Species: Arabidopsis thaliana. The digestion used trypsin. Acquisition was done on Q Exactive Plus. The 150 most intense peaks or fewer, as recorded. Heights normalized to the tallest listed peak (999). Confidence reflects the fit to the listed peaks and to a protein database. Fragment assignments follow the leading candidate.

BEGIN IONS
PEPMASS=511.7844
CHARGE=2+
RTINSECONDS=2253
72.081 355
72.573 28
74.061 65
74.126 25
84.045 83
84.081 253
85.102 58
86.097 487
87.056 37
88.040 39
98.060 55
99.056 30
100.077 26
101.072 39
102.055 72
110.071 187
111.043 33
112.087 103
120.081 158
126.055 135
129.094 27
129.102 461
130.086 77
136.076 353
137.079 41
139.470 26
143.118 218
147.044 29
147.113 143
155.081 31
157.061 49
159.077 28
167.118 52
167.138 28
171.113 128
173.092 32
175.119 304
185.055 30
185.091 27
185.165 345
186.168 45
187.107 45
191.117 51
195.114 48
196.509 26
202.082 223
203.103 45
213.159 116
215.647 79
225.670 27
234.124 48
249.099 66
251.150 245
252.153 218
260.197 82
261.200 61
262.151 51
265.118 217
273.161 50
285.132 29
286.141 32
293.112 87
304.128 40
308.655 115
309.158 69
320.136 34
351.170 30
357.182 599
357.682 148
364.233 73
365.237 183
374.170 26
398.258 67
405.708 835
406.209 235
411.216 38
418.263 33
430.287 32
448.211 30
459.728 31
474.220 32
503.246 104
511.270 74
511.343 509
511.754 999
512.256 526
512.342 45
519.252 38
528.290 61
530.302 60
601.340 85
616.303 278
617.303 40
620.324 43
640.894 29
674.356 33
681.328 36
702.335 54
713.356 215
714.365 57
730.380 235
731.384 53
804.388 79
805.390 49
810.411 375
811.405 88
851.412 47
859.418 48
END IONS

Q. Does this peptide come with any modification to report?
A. No, none to report.

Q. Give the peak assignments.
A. 405.71 y7++ | 357.18 y6++ | 86.10 imm. L/I | 810.41 y7 | 72.08 imm. V | 185.17 a2 | 175.12 y1 | 616.30 y5 | 406.21 y7++ isotope | 713.36 y6 | 357.68 y6++ isotope | 213.16 b2 | 308.66 y5++ | 112.09 imm. R-NH3 | 84.05 imm. E-H2O | 102.06 imm. E | 309.16 y5++ isotope | 714.37 y6 isotope | 167.12 internal PP-CO | 262.15 y2 | 195.11 internal PP | 186.17 a2 isotope | 617.30 y5 isotope | 101.07 imm. Q | 519.25 y4 | 374.17 y3-NH3

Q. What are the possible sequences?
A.
  VLPPPQESR, 0.99

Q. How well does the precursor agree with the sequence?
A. From the calculated m/z, 511.7851, an error of -1.4 ppm follows.

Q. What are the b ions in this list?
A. b2.